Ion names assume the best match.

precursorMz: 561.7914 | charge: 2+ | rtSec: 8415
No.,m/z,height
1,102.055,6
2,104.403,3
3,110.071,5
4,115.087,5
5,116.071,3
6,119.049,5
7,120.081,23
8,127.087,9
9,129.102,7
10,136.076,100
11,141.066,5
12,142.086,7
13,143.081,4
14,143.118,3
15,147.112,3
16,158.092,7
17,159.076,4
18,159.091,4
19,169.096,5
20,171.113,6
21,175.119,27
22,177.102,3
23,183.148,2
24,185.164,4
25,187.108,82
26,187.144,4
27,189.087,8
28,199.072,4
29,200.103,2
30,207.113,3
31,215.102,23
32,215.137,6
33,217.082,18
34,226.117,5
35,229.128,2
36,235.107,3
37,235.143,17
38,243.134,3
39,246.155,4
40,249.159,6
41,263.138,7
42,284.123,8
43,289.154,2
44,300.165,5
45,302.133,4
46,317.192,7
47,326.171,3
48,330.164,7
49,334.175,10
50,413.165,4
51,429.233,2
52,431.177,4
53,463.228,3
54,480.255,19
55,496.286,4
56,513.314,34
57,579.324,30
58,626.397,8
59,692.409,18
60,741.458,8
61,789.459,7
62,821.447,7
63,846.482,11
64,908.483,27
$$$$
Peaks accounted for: {"175.12": "y1 +R", "246.16": "y2 +A", "317.19": "y3 +A", "480.26": "y4 +Y", "579.32": "y5 +V", "692.41": "y6 +I", "821.45": "y7 +E", "908.48": "y8 +S", "215.10": "b2 +DV", "302.13": "b3 +S", "431.18": "b4 +E", "158.09": "y1-NH3", "229.13": "y2-NH3", "300.17": "y3-NH3", "463.23": "y4-NH3", "284.12": "b3-H2O", "413.17": "b4-H2O", "187.11": "a2", "115.09": "int AA-CO", "143.08": "int AA", "189.09": "int SE-CO", "199.07": "int SE-H2O", "207.11": "int YA-CO", "215.14": "int EI-CO", "217.08": "int SE", "235.11": "int YA", "235.14": "int VY-CO", "243.13": "int EI", "263.14": "int VY", "330.16": "int SEI", "334.18": "int VYA", "429.23": "int VSEI", "102.06": "Imm-E", "136.08": "Imm-Y"}
Peptide: DVSEIVYAAR
How sure: 0.99
Mods: none
Monoisotopic mass: 1121.5717 Da
Mass error: -3.1 ppm
Share of listed intensity explained: 71%
Bonds covered: 8 of 9
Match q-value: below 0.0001
Source protein: Phospho-2-dehydro-3-deoxyheptonate aldolase (L490_1727, A0ABR4RCA8)
Taxon: Bordetella bronchiseptica
Order taken from the database: D1-V2

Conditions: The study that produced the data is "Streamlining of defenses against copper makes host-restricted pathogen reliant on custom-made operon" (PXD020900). Organism: Bordetella bronchiseptica. Experimental condition: material: cells; medium: Stainer-Scholte medium. Protein cleavage by trypsin. Tandem mass spectra were obtained on Q Exactive.